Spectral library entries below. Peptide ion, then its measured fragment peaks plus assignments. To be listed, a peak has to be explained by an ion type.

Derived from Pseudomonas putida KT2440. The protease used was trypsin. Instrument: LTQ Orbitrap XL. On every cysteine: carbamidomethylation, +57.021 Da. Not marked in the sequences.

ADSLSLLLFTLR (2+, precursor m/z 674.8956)
BEGIN PEAKS
120.081 [15] = immonium F
173.128 [23] = int(SL-CO)
175.119 [24] = y1+
187.070 [18] = b2+
201.122 [14] = int(SL)
256.092 [30] = b3-H2O+
274.102 [45] = b3+
369.176 [11] = b4-H2O+
389.249 [18] = y3+
456.204 [3] = b5-H2O+
536.319 [53] = y4+
649.399 [68] = y5+
762.482 [73] = y6+
875.568 [40] = y7+
962.600 [100] = y8+
END PEAKS
Probability correct: 0.99